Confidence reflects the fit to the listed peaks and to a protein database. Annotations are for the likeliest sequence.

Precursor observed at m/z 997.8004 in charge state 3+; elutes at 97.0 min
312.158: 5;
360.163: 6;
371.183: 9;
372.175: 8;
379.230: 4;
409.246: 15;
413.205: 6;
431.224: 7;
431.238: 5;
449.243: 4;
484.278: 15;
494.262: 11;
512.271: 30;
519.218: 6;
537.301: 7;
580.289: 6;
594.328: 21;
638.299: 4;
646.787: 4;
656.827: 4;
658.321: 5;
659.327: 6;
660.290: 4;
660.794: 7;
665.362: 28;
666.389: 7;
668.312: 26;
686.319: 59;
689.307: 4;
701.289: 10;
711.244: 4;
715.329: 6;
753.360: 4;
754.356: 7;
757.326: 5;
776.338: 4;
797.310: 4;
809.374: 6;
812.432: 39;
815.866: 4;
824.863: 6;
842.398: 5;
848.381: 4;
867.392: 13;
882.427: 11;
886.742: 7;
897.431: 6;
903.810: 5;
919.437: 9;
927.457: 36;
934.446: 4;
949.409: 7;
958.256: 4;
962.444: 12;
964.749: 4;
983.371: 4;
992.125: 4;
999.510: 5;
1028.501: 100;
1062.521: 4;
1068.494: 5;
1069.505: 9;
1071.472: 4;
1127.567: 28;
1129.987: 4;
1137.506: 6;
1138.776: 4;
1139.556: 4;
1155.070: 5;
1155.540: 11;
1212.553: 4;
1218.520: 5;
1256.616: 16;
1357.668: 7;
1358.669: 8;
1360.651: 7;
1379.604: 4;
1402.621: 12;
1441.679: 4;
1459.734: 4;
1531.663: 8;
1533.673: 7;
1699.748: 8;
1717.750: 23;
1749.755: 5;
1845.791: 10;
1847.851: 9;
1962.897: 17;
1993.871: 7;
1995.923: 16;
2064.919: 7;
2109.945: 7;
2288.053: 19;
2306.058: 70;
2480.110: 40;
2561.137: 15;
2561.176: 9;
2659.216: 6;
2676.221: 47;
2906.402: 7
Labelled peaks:
y3	409.246
y4	537.301
y5	594.328
y6	665.362
y7	812.432
y8	927.457
y9	1028.501
y10	1127.567
y11	1256.616
y12	1357.668
y17 2+	962.444
y19	2109.945
y21	2306.058
y22	2480.110
y24	2676.221
b4	413.205
b5	512.271
b6	686.319
b8	882.427
b10	1068.494
b11	1155.540
b12	1212.553
b14	1533.673
b19	2064.919
y13-NH3	1441.679
y21-H2O	2288.053
y23-H2O	2561.176
y24-NH3	2659.216
b5-H2O	494.262
b6-H2O	668.312
b11-H2O	1137.506
b16-H2O	1717.750
a5	484.278
a6	658.321
p-NH3 3+	992.125
PVD internal	312.158
y12 iso1	1358.669
Top candidate: DSLPVC(pam)PVDASGC(pam)FTTEVTDFAGQYVK 99%
Modified residues: propionamide on C6 and propionamide on C13
Calculated mass: 2990.3678 Da
Bonds covered: 19 of 26
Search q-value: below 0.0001

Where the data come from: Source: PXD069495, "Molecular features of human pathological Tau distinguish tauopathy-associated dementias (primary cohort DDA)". Sample source (organism): Homo sapiens. Conditions of this sample: material: cerebral cortex; clinical group: chronic traumatic encephalopathy; extract: sarkosyl-insoluble fraction. Proteins were proteolysed with trypsin. Measured on timsTOF Pro.